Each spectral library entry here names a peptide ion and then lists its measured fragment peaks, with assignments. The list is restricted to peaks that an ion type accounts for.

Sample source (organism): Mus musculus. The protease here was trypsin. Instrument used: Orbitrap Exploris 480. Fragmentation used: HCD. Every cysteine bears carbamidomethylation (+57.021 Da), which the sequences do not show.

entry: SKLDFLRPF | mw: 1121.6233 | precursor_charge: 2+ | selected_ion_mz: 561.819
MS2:
(120.081 32) <imm(F)>; (198.123 8) <b2-H2O>; (199.108 6) <b2-NH3>; (201.123 8) <int. LD-CO>; (216.134 32) <b2>; (229.117 6) <int. LD>; (263.138 16) <y2>; (311.207 11) <b3-H2O>; (329.219 11) <b3>; (376.188 5) <int. LDF>
(402.214 3) <y3-NH3>; (417.261 6) <int. FLR>; (419.243 6) <y3>; (444.247 4) <b4>; (518.305 6) <y8(2+)>; (532.322 14) <y4>; (679.392 46) <y5>; (794.418 69) <y6>; (907.503 100) <y7>
//
Confidence: 0.99

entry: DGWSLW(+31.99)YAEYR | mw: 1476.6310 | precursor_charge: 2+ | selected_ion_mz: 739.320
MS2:
(136.075 26) <imm(Y)>; (158.093 3) <y1-NH3>; (159.092 100) <imm(W)>; (173.056 4) <b2>; (173.129 6) <int. SL-CO>; (175.119 21) <y1>; (183.112 4) <int. SL-H2O>; (201.123 19) <int. SL>; (235.108 3) <int. YA>; (321.158 5) <y2-NH3>
(331.140 3) <a3>; (338.182 25) <y2>; (341.122 4) <b3-H2O>; (359.134 10) <b3>; (419.194 5) <int. SLW(+31.99)>; (428.153 6) <b4-H2O>; (446.167 4) <b4>; (467.224 8) <y3>; (538.261 14) <y4>; (701.325 27) <y5>
(902.367 23) <y6-NH3>; (919.391 30) <y6>; (1032.479 26) <y7>; (1101.505 4) <y8-H2O>; (1119.510 62) <y8>
//
Confidence: 0.90

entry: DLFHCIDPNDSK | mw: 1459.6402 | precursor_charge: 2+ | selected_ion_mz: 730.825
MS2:
(110.071 55) <imm(H)>; (120.081 64) <imm(F)>; (129.102 100) <y1-H2O>; (130.086 39) <y1-NH3>; (147.113 77) <y1>; (201.125 40) <a2>; (229.119 16) <b2>; (234.145 30) <y2>; (513.244 19) <b4>; (543.242 20) <y9(2+)>
(560.268 69) <y5>; (673.270 19) <b5>; (901.390 26) <b7>; (948.400 22) <y8>
//
Confidence: 0.99